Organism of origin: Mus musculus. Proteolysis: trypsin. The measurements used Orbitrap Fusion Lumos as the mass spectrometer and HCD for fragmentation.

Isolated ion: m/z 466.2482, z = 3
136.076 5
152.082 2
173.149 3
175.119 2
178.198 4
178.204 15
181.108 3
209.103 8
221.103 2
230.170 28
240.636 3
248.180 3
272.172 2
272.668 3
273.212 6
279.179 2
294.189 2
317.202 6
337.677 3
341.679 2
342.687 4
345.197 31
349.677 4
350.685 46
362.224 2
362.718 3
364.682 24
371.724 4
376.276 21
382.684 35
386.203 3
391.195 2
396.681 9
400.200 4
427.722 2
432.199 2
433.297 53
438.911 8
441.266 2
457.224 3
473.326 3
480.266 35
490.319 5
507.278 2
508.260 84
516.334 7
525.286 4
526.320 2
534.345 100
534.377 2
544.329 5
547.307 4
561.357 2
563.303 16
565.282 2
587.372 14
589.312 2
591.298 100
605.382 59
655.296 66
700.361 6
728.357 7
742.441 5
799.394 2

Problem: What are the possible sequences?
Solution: (tmt)-DYM(ox)HATGK(tmt)
ID confidence: 99%
Close rivals: nothing close

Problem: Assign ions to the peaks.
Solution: 376.276: y1, 433.297: y2, 534.345: y3, 605.382: y4, 742.441: y5, 371.724: y5++, 345.197: b1, 508.260: b2, 655.296: b3, 396.681: b4++, 432.199: b5++, 516.334: y3-H2O, 587.372: y4-H2O, 294.189: y4-H2O++, 362.718: y5-H2O++, 591.298: b3-CH4SO, 728.357: b4-CH4SO, 799.394: b5-CH4SO, 317.202: a1, 480.266: a2, 181.108: internal HA-CO, 209.103: internal HA, 136.076: Imm-Y, 230.170: cleaved tag

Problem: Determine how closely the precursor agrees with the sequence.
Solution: Computed m/z 466.2480, giving +0.4 ppm error.

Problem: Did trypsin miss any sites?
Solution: Missed sites: 0.

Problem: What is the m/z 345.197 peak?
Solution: For m/z 345.197, the assignment is b1: the first residue (D), charge 1+.

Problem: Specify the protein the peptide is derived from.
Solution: Nicotinamide/nicotinic acid mononucleotide adenylyltransferase 1 (Nmnat1, Q9EPA7), residues 33 to 40 (shared; other genes: 1).